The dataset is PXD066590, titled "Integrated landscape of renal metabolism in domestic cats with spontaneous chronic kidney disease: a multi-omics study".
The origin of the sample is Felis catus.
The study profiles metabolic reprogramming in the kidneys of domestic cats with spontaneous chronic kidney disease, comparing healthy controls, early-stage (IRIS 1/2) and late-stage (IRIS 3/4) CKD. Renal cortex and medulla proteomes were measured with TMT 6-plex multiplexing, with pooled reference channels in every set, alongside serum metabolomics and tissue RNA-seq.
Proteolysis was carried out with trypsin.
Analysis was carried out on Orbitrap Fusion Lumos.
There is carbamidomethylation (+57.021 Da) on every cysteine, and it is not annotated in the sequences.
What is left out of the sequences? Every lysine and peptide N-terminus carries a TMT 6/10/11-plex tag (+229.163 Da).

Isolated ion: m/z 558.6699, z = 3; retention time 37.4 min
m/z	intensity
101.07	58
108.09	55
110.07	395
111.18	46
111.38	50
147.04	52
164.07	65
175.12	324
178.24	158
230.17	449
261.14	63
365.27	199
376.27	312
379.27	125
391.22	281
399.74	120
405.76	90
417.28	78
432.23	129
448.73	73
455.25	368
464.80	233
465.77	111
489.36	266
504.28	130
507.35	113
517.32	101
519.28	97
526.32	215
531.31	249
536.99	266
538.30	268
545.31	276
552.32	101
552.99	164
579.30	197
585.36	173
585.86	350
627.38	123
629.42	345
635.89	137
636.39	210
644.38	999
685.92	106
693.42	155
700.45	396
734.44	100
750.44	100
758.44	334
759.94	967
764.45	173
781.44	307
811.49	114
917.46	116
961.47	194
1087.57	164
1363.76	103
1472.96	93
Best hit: KGIGNLETVER - almost certain, 99%
Modified residues: only the fixed ones
Organism: Felis catus
Neutral mass: 1672.988 Da
Stretches of unproven order: G2-I3, G4-N5, L6-E7
Identified fragments: 175.12 -> y1; 230.17 -> whole tag; 379.27 -> b3^2; 464.80 -> b5^2; 504.28 -> y4; 552.99 -> p-NH3^3; 585.86 -> b7^2; 627.38 -> b8-H2O^2; 636.39 -> b8^2; 685.92 -> b9^2; 750.44 -> b10^2; 917.46 -> y8; 1087.57 -> y10